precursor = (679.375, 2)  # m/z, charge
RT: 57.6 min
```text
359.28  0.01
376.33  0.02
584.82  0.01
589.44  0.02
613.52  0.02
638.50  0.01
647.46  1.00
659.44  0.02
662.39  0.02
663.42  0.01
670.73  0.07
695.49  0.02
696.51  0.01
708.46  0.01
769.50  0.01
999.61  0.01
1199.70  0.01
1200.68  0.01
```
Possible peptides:
  (+229.16)-ETEFM(+15.99)VK(+229.16) | highly likely, 90%
Modified residues: a TMT 6/10/11-plex tag on the N-terminus, oxidation on M5 and a TMT 6/10/11-plex tag on K7; Formula: C55[13C]8H102N10[15N]2O18S; Monoisotopic mass: 1356.7365 Da; Explained intensity: 1%; Backbone bonds with an ion: 1 of 6; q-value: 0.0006; Observed mass: 1356.735 Da; Stretches of unproven order: E1-V6
Identified fragments: y1 at 376.33

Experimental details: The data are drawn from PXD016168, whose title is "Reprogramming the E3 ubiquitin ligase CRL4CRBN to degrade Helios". Sample source (organism): Homo sapiens. The sample: run type: fraction series; strain: Jurkat; material: cells; health: T-cell acute lymphoblastic leukemia cell line; time: 4 hours; tmt channels: vehicle (DMSO) x3, ALV1 1 µM, ALV2 1 µM; fraction: 23. Enzymatic digestion was performed using trypsin. Instrument: Orbitrap Fusion Lumos; fragmentation: CID. Fragment m/z values are accurate only to about 0.5.